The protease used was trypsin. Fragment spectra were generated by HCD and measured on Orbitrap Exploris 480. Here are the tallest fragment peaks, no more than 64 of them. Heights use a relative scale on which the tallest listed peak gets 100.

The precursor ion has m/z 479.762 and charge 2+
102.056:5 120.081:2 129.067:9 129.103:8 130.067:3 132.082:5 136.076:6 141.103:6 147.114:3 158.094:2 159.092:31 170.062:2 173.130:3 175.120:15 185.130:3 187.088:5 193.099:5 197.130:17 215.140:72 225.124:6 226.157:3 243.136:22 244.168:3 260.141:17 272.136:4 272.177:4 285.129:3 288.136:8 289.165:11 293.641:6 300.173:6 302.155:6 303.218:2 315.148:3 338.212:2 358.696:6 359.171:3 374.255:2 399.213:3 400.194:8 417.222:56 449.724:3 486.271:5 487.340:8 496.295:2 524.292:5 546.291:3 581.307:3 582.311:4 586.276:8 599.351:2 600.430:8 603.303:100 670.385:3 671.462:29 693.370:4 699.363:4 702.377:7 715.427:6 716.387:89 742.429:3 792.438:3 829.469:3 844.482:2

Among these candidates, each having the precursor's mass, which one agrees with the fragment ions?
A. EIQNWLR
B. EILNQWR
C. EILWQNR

Which one? C, EILWQNR.

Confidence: confident, 99%
Peak identities: 102.06 (a1); 158.09 (y1-NH3); 159.09 (immonium W); 175.12 (y1); 215.14 (a2); 225.12 (b2-H2O); 243.14 (b2); 272.14 (y2-NH3); 272.18 (internal LW-CO); 289.17 (y2); 293.64 (y4-NH3 2+); 300.17 (internal LW); 302.16 (y4 2+); 315.15 (internal WQ); 338.21 (b3-H2O); 358.70 (y5 2+); 399.21 (y3-H2O); 400.19 (y3-NH3); 417.22 (y3); 524.29 (b4-H2O); 586.28 (y4-NH3); 603.30 (y4); 699.36 (y5-NH3); 716.39 (y5); 829.47 (y6)